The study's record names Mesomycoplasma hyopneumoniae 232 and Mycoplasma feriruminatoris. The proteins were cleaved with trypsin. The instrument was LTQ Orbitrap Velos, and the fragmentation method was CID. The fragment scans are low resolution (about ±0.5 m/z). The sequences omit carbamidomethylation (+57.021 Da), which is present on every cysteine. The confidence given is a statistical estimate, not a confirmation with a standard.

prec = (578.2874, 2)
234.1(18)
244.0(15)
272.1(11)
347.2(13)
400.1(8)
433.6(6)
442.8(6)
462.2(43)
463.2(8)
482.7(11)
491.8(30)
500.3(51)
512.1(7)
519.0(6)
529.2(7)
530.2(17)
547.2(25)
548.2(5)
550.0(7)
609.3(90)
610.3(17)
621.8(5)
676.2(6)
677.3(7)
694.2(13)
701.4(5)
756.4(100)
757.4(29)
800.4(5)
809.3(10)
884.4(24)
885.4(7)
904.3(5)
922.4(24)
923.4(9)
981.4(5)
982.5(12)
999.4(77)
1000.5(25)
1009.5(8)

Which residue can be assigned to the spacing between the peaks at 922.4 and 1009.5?
A residue mass of 87.0, that of serine (S), matches the observed gap of 87.1.

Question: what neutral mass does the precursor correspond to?
1154.560 Da; that is (m/z − 1.00728) times 2.

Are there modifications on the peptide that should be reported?
Negative.

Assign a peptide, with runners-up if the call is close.
GVDQFFDISK
Confidence: almost certain, 99%

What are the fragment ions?
234.1 [y2]; 244.0 [a3]; 272.1 [b3]; 347.2 [y3]; 400.1 [b4]; 442.8 [y7²⁺]; 462.2 [y4]; 463.2 [y4 M+1]; 500.3 [y8²⁺]; 529.2 [b5-H2O]; 530.2 [b5-NH3]; 547.2 [b5]; 548.2 [b5 M+1]; 550.0 [y9²⁺]; 609.3 [y5]; 610.3 [y5 M+1]; 676.2 [b6-H2O]; 677.3 [b6-NH3]; 694.2 [b6]; 756.4 [y6]; 757.4 [y6 M+1]; 809.3 [b7]; 884.4 [y7]; 885.4 [y7 M+1]; 904.3 [b8-H2O]; 922.4 [b8]; 923.4 [b8 M+1]; 982.5 [y8-NH3]; 999.4 [y8]; 1000.5 [y8 M+1]; 1009.5 [b9]